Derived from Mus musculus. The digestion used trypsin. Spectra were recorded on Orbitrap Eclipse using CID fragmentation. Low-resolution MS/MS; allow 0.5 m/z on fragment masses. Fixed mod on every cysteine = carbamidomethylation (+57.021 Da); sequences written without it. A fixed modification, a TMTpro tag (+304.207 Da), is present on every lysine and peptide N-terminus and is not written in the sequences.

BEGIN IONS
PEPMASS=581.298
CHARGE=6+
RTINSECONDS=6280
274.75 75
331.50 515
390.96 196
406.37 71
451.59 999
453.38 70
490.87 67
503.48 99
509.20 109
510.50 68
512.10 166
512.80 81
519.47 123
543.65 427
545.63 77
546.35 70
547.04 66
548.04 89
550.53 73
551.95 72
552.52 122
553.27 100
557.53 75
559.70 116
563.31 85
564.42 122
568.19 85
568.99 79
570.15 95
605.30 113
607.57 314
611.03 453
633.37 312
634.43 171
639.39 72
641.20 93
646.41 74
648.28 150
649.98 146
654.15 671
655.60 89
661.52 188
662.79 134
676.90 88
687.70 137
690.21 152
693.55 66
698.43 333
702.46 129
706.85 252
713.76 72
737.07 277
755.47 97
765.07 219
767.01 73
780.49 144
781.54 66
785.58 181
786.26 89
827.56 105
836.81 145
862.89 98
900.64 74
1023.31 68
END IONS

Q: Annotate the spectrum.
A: 451.59: y1 | 654.15: y14^3+ | 331.50: y3^2+ | 611.03: y13^3+ | 633.37: b3 | 765.07: y10^2+ | 661.52: y3 | 634.43: b3 13C | 780.49: b4 | 519.47: b2 | 564.42: y2 | 827.56: b12^2+ | 862.89: b13^2+ | 557.53: y7^2+ | 406.37: b1 | 546.35: y2-H2O | 781.54: b4 13C

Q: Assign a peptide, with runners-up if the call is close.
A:
- TLNFNEEGDAEEAMVDNWRPAQPLK	0.99

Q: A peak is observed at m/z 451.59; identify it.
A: mz=451.59; ion=y1; description=the last residue (K), charge 1+